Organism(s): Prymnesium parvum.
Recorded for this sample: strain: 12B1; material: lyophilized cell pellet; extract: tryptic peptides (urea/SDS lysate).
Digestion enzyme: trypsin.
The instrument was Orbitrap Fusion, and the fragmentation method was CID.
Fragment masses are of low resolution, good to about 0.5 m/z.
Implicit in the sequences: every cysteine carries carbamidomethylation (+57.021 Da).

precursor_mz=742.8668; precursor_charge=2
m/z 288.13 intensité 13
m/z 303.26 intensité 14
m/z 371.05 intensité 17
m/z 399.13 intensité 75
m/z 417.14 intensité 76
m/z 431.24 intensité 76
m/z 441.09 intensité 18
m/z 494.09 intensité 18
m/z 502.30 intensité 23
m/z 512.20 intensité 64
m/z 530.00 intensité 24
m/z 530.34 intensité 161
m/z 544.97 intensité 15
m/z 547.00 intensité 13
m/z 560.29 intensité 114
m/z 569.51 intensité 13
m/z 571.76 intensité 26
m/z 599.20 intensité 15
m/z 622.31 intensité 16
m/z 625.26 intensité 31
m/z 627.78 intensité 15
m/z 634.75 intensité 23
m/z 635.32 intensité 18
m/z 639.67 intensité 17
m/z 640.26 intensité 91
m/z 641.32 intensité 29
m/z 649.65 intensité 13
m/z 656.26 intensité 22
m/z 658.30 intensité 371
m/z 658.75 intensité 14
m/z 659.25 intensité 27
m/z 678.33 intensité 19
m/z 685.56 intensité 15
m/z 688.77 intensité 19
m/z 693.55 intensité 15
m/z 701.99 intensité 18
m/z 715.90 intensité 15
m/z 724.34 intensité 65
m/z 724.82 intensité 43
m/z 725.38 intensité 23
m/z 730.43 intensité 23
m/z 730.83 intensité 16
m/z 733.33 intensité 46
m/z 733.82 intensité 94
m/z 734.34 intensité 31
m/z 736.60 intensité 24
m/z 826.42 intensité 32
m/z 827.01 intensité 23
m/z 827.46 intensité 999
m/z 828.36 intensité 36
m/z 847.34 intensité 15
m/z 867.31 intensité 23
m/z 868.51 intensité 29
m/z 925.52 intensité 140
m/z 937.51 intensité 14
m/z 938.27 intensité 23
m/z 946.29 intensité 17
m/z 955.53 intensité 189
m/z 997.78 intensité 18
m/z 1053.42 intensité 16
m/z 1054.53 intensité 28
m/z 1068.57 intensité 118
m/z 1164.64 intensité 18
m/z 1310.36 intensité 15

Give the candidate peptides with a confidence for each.
  SEAELQPAVEGAQR [99%]

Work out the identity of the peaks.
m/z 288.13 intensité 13 n/a
m/z 303.26 intensité 14 n/a
m/z 371.05 intensité 17 n/a
m/z 399.13 intensité 75 b(4)-H2O
m/z 417.14 intensité 76 b(4)
m/z 431.24 intensité 76 y(4)
m/z 441.09 intensité 18 n/a
m/z 494.09 intensité 18 n/a
m/z 502.30 intensité 23 a(5)
m/z 512.20 intensité 64 b(5)-H2O
m/z 530.00 intensité 24 n/a
m/z 530.34 intensité 161 b(5)
m/z 544.97 intensité 15 n/a
m/z 547.00 intensité 13 n/a
m/z 560.29 intensité 114 y(5)
m/z 569.51 intensité 13 n/a
m/z 571.76 intensité 26 n/a
m/z 599.20 intensité 15 n/a
m/z 622.31 intensité 16 n/a
m/z 625.26 intensité 31 n/a
m/z 627.78 intensité 15 n/a
m/z 634.75 intensité 23 n/a
m/z 635.32 intensité 18 n/a
m/z 639.67 intensité 17 n/a
m/z 640.26 intensité 91 b(6)-H2O
m/z 641.32 intensité 29 n/a
m/z 649.65 intensité 13 n/a
m/z 656.26 intensité 22 n/a
m/z 658.30 intensité 371 b(6)
m/z 658.75 intensité 14 n/a
m/z 659.25 intensité 27 n/a
m/z 678.33 intensité 19 n/a
m/z 685.56 intensité 15 n/a
m/z 688.77 intensité 19 n/a
m/z 693.55 intensité 15 n/a
m/z 701.99 intensité 18 n/a
m/z 715.90 intensité 15 n/a
m/z 724.34 intensité 65 n/a
m/z 724.82 intensité 43 n/a
m/z 725.38 intensité 23 n/a
m/z 730.43 intensité 23 y(7)
m/z 730.83 intensité 16 n/a
m/z 733.33 intensité 46 n/a
m/z 733.82 intensité 94 prec-H2O²⁺
m/z 734.34 intensité 31 n/a
m/z 736.60 intensité 24 n/a
m/z 826.42 intensité 32 b(8)
m/z 827.01 intensité 23 n/a
m/z 827.46 intensité 999 y(8)
m/z 828.36 intensité 36 y(8) 13C
m/z 847.34 intensité 15 n/a
m/z 867.31 intensité 23 n/a
m/z 868.51 intensité 29 n/a
m/z 925.52 intensité 140 b(9)
m/z 937.51 intensité 14 n/a
m/z 938.27 intensité 23 n/a
m/z 946.29 intensité 17 n/a
m/z 955.53 intensité 189 y(9)
m/z 997.78 intensité 18 n/a
m/z 1053.42 intensité 16 n/a
m/z 1054.53 intensité 28 b(10)
m/z 1068.57 intensité 118 y(10)
m/z 1164.64 intensité 18 n/a
m/z 1310.36 intensité 15 n/a

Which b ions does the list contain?
b4, b5, b6, b8, b9 and b10.